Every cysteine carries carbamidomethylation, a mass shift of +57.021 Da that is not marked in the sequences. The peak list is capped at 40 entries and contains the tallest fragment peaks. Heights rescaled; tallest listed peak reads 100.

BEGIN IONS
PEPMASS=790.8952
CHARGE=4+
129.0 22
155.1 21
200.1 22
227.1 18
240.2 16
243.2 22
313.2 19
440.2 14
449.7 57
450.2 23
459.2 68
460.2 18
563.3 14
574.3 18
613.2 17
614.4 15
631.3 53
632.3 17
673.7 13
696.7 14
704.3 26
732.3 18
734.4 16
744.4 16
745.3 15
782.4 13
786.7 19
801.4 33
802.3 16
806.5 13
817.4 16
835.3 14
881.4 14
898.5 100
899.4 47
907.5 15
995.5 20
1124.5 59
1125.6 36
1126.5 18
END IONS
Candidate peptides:
1. QALEESCLQLHDLIEKEPEPGLGN(+0.98)GGLGR, probable
Chemical formula: C134H218N38O48S
Theoretical neutral mass: 3159.5506 Da
Intensity explained: 66%
Bond coverage: 11 of 28
Source protein: Alpha-1,4 glucan phosphorylase (Tery_0218, Q119W7)
Species: Trichodesmium erythraeum
Observed mass: 3159.552 Da
Order not fixed by the main ion series: Q1-A2, E4-S6, C7-L10, H11-E17, P18-E19, G25-R29
Fragment annotation:
459.2  y5
574.3  y6
631.3  y7
744.4  y8
801.4  y9
898.5  y10
449.7  y10^2
1124.5  y12
995.5  y19^2
835.3  y23^3
200.1  b2
313.2  b3
806.5  b21^3
881.4  y10-17 or b15-18^2
786.7  p-18^4
460.2  y5+i
632.3  y7+i
802.3  y9+i
899.4  y10+i
1125.6  y12+i

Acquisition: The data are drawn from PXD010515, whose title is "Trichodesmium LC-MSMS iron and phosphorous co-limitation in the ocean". organism=Trichodesmium erythraeum IMS101. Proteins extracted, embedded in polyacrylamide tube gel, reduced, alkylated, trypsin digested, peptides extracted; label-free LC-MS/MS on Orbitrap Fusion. Recorded for this sample: strain: IMS101. Enzyme used for proteolysis: trypsin. The data come from Orbitrap Fusion. Fragments were measured at unit resolution, so match them within 0.5 m/z.